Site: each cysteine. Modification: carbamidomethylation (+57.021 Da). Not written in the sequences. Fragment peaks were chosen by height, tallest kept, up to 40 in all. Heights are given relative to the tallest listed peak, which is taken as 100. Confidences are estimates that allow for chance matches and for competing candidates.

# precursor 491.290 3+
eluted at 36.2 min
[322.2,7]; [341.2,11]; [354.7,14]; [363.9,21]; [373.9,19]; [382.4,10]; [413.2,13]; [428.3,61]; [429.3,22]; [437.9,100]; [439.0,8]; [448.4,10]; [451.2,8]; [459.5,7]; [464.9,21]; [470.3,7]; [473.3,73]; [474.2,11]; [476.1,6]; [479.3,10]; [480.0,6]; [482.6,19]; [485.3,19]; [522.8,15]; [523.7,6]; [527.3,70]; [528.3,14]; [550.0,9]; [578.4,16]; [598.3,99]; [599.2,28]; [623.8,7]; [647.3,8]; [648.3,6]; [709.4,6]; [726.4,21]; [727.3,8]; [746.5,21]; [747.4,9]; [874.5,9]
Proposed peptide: ILHLTPAQAVSSTK[Label:13C(6)], 0.99
PTMs: a heavy SILAC label on K14; Elemental formula: C59[13C]6H112N18O20; Calculated monoisotopic mass: 1470.8502 Da; Protein: Perilipin-1 (Plin1, Q8CGN5); Protein positions: 366-379
Fragment assignments:
b8^2+ 437.9
y6 598.3
b9^2+ 473.3
y5 527.3
y4 428.3
y6 isotope 599.2
y4 isotope 429.3
y7 726.4
b7 746.5
y7^2+ 363.9
b7^2+ 373.9
p-18^3+ 485.3
b5 578.4
b10^2+ 522.8
y7-18^2+ 354.7
y5 isotope 528.3
y3 341.2
b8 874.5
b7 isotope 747.4
y7 isotope 727.3
y12^2+ 623.8
y7-17 709.4

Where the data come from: Organism of origin: Mus musculus. Conditions of this sample: treatment: pulsed SILAC heavy lysine diet. Enzyme: trypsin. Tandem mass spectra were obtained by CID. Fragments were measured at unit resolution, so match them within 0.5 m/z.